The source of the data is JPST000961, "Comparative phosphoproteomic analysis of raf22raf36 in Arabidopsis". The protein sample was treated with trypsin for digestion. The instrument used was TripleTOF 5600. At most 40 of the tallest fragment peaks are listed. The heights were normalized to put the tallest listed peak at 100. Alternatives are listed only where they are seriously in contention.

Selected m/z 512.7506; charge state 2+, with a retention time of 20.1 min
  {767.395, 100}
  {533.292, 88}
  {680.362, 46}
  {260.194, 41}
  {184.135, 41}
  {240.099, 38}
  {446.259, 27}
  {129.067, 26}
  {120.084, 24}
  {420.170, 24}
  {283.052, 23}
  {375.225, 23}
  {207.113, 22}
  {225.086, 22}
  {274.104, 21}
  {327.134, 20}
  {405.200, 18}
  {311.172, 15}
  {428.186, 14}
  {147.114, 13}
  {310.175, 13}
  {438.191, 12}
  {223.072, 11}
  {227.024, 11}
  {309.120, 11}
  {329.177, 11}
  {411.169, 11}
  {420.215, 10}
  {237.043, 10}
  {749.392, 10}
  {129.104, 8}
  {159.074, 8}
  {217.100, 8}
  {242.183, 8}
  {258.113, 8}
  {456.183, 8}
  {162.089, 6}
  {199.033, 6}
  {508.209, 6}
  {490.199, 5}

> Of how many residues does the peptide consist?
It contains 9 residues.

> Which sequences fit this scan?
EQSFSADLK
Reliability: very high, 99%

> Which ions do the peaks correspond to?
767.395 is y7, 533.292 is y5, 680.362 is y6, 260.194 is y2, 240.099 is b2-H2O, 446.259 is y4, 120.084 is imm F, 375.225 is y3, 274.104 is int SAD, 327.134 is b3-H2O, 147.114 is y1, 749.392 is y7-H2O, 129.104 is y1-H2O, 258.113 is b2

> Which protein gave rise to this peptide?
RNA-binding protein CP29B, chloroplastic (CP29B, Q9ZUU4), residues 84 to 92; it is shared, with other genes numbering 2.

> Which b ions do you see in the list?
b2.